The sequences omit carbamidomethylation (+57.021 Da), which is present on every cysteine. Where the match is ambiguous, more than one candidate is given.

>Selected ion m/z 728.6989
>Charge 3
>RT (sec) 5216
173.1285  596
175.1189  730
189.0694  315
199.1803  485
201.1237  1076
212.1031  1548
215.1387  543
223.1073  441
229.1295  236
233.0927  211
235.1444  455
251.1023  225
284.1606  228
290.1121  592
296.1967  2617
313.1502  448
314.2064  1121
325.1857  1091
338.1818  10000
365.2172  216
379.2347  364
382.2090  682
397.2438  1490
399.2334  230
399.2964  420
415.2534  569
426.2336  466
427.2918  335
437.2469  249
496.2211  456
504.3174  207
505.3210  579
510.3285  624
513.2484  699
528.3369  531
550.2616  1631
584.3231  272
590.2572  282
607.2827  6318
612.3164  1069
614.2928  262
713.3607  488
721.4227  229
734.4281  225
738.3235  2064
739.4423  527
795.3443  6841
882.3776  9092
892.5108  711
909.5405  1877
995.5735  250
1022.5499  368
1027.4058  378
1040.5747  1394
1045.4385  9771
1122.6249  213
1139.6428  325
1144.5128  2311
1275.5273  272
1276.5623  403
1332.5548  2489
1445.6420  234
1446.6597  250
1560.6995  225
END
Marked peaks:
175.12	y1 +R
338.18	y2 +Y
550.26	y4 +PD
607.28	y5 +G
738.32	y6 +M
795.34	y7 +G
882.38	y8 +S
1045.44	y9 +Y
1144.51	y10 +V
1332.55	y12 +GM
1445.64	y13 +I
201.12	b2 +IS
314.21	b3 +L
427.29	b4 +I
528.34	b5 +T
739.44	b7 +PN
909.54	b9 +IG
1040.57	b10 +M
1139.64	b11 +V
590.26	y5-NH3
296.20	b3-H2O
510.33	b5-H2O
721.42	b7-H2O
892.51	b9-NH3
1122.62	b11-NH3
173.13	a2
399.30	a4
189.07	int GM
212.10	int PN
215.14	int IT
223.11	int YS-CO
233.09	int YS-H2O
251.10	int YS
313.15	int TPN
325.19	int PNI
382.21	int PNIG
415.25	int SLIT
426.23	int ITPN
513.25	int PNIGM
612.32	int PNIGMV
Likeliest peptide: ISLITPNIGMVYSGMGPDYR (0.99)
Formula: C97H154N24O29S2
Calculated mass: 2183.0755 Da
Mass error: -0.3 ppm
Source protein: Proteasome subunit alpha type (SMACR_06755, A0A8S8ZT95)
Protein positions: 64-83
Observed mass: 2183.075 Da
Order not fixed by the main ion series: I1-S2, P6-N7, P17-D18

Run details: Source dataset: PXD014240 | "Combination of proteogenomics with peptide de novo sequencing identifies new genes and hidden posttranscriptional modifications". Derived from Sordaria macrospora. The peptides come from proteins digested with trypsin.